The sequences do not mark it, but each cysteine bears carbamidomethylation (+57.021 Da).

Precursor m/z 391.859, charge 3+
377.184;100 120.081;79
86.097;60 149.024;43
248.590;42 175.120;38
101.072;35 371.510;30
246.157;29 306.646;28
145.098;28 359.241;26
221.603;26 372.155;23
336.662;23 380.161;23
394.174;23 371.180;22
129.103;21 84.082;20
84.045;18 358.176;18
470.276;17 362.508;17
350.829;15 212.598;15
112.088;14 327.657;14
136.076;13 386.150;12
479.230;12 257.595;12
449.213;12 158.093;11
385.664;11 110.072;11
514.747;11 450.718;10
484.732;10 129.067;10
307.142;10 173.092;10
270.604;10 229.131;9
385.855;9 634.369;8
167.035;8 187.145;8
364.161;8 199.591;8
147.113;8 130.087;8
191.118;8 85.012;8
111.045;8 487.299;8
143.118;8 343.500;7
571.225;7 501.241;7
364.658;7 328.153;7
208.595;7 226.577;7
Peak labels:
y1 +R: 175.120
y2 +A: 246.157
y3 +L: 359.241
y4 +Q: 487.299
y5 +F: 634.369
y6^2 +D(ca): 394.174
y7^2 +I: 450.718
y8^2 +T: 501.241
y9^3 +A: 358.176
b2 +TA: 173.092
y1-NH3: 158.093
y2-NH3: 229.131
y4-NH3: 470.276
y6-NH3^2: 385.664
a2: 145.098
prec-H2O^3: 385.855
imm(Q-NH3): 84.045
imm(L/I): 86.097
imm(Q): 101.072
imm(R-NH3): 112.088
imm(F): 120.081
Candidate sequences:
#1 TATIDFQLAR with a calcium ion in place of two protons (+37.947 Da) (unlocalised), 90%
Observed mass: 1172.555 Da

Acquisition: The study's record names Candidatus Kuenenia stuttgartensis and Candidatus Brocadia sapporoensis. Digestion was done with trypsin. Mass spectrometer Q Exactive, fragmentation HCD.